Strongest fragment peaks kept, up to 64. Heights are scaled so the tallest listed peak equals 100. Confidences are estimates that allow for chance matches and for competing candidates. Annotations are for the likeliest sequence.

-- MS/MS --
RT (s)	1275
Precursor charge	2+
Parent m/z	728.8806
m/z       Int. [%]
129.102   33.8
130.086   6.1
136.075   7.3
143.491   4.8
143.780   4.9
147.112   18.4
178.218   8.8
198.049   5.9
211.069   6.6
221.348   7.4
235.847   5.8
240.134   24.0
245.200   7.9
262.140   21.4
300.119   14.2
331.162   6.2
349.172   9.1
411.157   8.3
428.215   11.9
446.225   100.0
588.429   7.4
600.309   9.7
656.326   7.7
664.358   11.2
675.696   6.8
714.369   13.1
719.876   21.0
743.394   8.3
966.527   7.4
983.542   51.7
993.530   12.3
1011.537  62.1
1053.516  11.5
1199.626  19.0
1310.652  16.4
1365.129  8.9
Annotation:
y1-H2O	129.102
y1-NH3	130.086
y1	147.112
b2-H2O	240.134
y2	262.140
int PSD	300.119
y3-H2O	331.162
y3	349.172
y4-H2O	428.215
y4	446.225
y10^2+	600.309
y11^2+	664.358
b5	714.369
parent-H2O^2+	719.876
y7	743.394
a8	983.542
b8-H2O	993.530
b8	1011.537
y10	1199.626
b11	1310.652
Peptide candidates:
1. EKWNRPTVPSDK (near certain)
Mods: none | Formula: C64H101N19O20 | Calculated mass: 1455.7470 Da | Precursor mass error: -0.3 ppm | Explained intensity: 80% | Backbone bonds with an ion: 7 of 11 | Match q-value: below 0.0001 | Source protein: VWFA domain-containing protein (Fjoh_2058, A5FI82) | Position in protein: 615-626 | Species: Flavobacterium johnsoniae | Stretches of unproven order: W3-R5, P6-V8

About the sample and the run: The sample was taken from Flavobacterium johnsoniae UW101. The sample: strain: UW101; extract: SDS-PAGE gel bands, trypsin digest. Proteins were cut into peptides with trypsin. Instrument used: Orbitrap Fusion Lumos.